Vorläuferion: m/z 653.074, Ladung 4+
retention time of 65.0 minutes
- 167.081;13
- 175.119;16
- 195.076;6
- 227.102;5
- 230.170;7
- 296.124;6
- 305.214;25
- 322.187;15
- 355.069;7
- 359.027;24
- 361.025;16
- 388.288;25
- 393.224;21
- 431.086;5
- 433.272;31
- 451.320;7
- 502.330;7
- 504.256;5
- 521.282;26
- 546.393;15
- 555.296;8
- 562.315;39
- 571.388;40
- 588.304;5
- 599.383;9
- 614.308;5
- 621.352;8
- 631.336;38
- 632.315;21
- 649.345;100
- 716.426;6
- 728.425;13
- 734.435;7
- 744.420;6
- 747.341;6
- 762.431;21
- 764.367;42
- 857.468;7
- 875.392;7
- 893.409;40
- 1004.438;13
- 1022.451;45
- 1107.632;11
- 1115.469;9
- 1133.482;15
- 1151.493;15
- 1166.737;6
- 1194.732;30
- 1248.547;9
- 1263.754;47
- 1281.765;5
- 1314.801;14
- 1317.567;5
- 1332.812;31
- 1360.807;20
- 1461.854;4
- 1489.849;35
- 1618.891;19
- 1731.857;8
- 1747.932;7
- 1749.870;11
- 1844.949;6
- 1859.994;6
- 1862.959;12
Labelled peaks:
* 649.345 = b(3)
* 1263.754 = b(6)-H3PO4
* 1022.451 = y(8)
* 764.367 = y(6)
* 893.409 = y(7)
* 562.315 = b(2)
* 631.336 = b(3)-H2O
* 1489.849 = b(8)-H3PO4
* 433.272 = b(1)
* 1194.732 = b(5)
* 521.282 = y(4)
* 305.214 = cleaved tag
* 762.431 = b(4)
* 393.224 = y(3)
* 632.315 = b(3)-NH3
* 1360.807 = b(7)-H3PO4
* 1618.891 = b(9)-H3PO4
* 175.119 = y(1)
* 1133.482 = y(9)-H2O
* 322.187 = y(2)
* 1151.493 = y(9)
* 546.393 = int LK[TMTpro]
* 1004.438 = y(8)-H2O
* 1862.959 = b(11)-H3PO4
* 1749.870 = y(12)-H3PO4
* 1248.547 = y(10)
* 621.352 = a(3)
* 875.392 = y(7)-H2O
* 1747.932 = b(10)-H3PO4
* 734.435 = a(4)
* 747.341 = y(6)-NH3
* 1166.737 = a(5)
* 744.420 = b(4)-H2O
* 1317.567 = y(11)-H3PO4
* 504.256 = y(4)-NH3
* 227.102 = int PE
Interpretation: [TMTpro]-QESLK[TMTpro]S[Phospho]PEEEDQQAFR (90%); [TMTpro]-QES[Phospho]LK[TMTpro]SPEEEDQQAFR (10%)
The site of the modification is ambiguous.
Mods: a TMTpro tag on the N-terminus, a TMTpro tag on K5 and phosphorylation on S6; Formula: C96[13C]14H176N25[15N]4O41P

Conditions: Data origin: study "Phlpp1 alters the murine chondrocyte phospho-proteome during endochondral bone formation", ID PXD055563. Derived from Mus musculus. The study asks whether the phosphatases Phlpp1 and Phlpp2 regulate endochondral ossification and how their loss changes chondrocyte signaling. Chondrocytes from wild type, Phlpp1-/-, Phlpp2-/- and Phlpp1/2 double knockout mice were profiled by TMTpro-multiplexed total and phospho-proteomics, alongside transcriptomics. Recorded for this sample: material: chondrocytes; extract: phosphopeptide enriched (Fe-NTA); fraction: 12. Protease: trypsin. What were the spectra measured on? Orbitrap Fusion Lumos.